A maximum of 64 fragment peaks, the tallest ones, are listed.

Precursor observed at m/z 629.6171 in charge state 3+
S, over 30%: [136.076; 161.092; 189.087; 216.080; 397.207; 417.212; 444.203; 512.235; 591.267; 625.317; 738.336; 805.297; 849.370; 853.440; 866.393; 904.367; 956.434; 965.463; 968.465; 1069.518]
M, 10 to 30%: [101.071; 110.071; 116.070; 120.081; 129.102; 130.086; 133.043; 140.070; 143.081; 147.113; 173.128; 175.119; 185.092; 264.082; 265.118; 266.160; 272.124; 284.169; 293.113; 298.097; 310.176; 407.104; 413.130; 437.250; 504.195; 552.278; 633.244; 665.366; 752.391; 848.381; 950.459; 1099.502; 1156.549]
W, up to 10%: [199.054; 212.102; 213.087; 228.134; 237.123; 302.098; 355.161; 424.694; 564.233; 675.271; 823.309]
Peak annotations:
- a1, 101.071
- immonium H, 110.071
- immonium F, 120.081
- y1-H2O, 129.102
- y1-NH3, 130.086
- immonium C(cam), 133.043
- immonium Y, 136.076
- y1, 147.113
- b2-H2O, 212.102
- b2-NH3, 213.087
- y2-H2O, 266.160
- int. GDV, 272.124
- y2, 284.169
- int. EGD, 302.098
- y3, 444.203
- y4, 591.267
- b5-H2O, 633.244
- y5, 738.336
- b7-H2O, 805.297
- b7, 823.309
- y6-NH3, 849.370
- y6, 866.393
- b8-H2O, 904.367
- y7, 965.463
Peptide: QTYEEGDVVQFFC[+57.0215]HK
Assignment confidence: firm, 99%
Chemical formula: C84H119N21O27S
Theoretical neutral mass: 1885.8305 Da
Error: -0.5 ppm
Matched intensity: 41%
Bond coverage: 8 of 14
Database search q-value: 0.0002
Precursor neutral mass: 1885.829 Da
Order not shown by the fragments: Q1-D7

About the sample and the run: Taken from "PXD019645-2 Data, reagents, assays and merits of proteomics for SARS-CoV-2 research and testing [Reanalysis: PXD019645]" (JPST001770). The sample was digested using trypsin. Note that the instrument was Orbitrap Fusion Lumos.